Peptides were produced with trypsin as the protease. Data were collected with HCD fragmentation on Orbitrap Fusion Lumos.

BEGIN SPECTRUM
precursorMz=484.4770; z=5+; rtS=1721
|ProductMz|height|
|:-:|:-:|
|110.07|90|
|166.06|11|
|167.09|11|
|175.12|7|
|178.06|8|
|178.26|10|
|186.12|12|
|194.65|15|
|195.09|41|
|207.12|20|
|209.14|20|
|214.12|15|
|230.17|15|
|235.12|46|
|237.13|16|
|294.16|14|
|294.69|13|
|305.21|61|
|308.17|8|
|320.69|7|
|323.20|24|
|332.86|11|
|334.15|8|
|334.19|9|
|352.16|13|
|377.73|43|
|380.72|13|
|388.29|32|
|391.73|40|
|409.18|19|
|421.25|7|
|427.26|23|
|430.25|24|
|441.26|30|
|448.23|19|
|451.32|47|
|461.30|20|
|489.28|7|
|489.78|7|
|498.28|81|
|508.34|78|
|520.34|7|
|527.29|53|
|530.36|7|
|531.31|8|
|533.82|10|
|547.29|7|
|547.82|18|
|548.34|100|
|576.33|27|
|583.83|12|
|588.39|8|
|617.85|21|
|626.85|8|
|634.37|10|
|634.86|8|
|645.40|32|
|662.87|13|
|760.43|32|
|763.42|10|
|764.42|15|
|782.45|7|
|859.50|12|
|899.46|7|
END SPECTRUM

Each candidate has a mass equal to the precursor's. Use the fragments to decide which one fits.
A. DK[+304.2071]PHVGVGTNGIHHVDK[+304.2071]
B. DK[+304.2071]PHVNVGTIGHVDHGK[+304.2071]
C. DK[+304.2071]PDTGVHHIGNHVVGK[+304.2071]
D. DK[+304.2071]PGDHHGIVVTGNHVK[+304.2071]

Candidate B. Matched ions (b and y): 9 for A, 18 for B, 7 for C and 4 for D.

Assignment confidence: 99%
Matched peaks:
y1: 451.32
y2: 508.34
y4: 760.43
y4 2+: 380.72
y5: 859.50
y5 2+: 430.25
y6 3+: 332.86
y7 2+: 527.29
y8 2+: 583.83
y10 2+: 662.87
b2: 548.34
b4: 782.45
b4 2+: 391.73
b5 2+: 441.26
b6 2+: 498.28
b7 2+: 547.82
b8 2+: 576.33
b9 2+: 626.85
y5-H2O 2+: 421.25
b2-NH3: 531.31
b6-H2O 2+: 489.28
b6-NH3 2+: 489.78
b9-H2O 2+: 617.85
a2: 520.34
int. GH-CO: 167.09
int. VN-CO: 186.12
int. GH: 195.09
int. PH-CO: 207.12
int. HV-CO: 209.14
int. VN: 214.12
int. PH: 235.12
int. HV: 237.13
int. GHV: 294.16
int. IGH: 308.17
int. PHV: 334.19
int. HVD: 352.16
int. GHVD: 409.18
int. PHVN: 448.23
int. K[+304.2071]P: 530.36
Imm-H: 110.07
whole tag: 305.21